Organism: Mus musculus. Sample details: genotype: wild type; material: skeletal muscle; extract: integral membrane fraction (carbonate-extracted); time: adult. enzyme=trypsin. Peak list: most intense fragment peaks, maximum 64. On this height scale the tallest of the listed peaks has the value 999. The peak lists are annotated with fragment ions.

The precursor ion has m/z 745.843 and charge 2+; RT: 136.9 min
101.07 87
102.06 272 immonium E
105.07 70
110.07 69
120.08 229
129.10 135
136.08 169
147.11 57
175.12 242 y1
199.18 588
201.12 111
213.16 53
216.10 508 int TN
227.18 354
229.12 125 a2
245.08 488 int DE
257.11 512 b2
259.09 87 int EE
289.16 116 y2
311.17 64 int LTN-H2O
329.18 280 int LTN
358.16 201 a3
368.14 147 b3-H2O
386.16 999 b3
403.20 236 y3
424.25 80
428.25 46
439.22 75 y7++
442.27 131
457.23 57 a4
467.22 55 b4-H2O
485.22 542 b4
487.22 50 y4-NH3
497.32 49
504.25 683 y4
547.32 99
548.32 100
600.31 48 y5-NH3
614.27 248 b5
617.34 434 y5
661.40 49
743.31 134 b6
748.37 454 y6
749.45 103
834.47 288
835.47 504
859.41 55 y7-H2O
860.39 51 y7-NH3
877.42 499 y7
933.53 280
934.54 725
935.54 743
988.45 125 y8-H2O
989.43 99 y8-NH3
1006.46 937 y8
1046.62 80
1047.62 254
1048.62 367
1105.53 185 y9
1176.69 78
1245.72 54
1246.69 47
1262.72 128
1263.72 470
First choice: [Formyl]-IDEVEEMLTNNR [highly likely]
Molecular formula: C60H99N17O25S
Calculated monoisotopic mass: 1489.6719 Da
Taxon: Mus musculus
Neutral mass: 1489.671 Da
Order not fixed by the main ion series: I1-D2